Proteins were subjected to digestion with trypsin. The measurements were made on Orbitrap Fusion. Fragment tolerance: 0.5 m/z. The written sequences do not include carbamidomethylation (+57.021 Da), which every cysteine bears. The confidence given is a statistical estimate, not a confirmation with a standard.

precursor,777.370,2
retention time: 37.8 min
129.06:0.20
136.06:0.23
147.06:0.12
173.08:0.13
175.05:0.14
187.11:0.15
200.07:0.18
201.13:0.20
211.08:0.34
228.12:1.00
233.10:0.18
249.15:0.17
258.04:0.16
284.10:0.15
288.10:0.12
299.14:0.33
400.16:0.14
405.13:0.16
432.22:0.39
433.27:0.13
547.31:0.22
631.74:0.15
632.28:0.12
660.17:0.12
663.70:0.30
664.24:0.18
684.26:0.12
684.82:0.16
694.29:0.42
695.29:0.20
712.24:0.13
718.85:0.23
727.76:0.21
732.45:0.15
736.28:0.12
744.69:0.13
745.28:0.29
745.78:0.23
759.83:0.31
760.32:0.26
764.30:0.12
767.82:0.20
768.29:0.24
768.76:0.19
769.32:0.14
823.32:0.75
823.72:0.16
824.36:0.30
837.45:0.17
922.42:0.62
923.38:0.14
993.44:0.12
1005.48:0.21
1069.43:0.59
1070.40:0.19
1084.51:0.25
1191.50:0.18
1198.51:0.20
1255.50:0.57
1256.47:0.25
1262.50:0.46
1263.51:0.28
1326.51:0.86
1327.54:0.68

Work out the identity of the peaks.
175.05,y1
288.10,y2
432.22,y4
547.31,y5
694.29,y6
823.32,y7
922.42,y8
1069.43,y9
1198.51,y10
1255.50,y11
1326.51,y12
663.70,y12++
727.76,y13++
228.12,b2
299.14,b3
632.28,b6
211.08,b2-NH3
1191.50,b11-H2O
200.07,a2
768.29,prec-H2O++
433.27,y4 isotope
695.29,y6 isotope
923.38,y8 isotope
1070.40,y9 isotope
1256.47,y11 isotope
1327.54,y12 isotope

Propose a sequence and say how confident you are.
1. VQAGEM(ox)VEFDSGLR (prob. 99%)

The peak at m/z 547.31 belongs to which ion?
At m/z 547.31: y5, corresponding to the last 5 residues (DSGLR), charge 1+.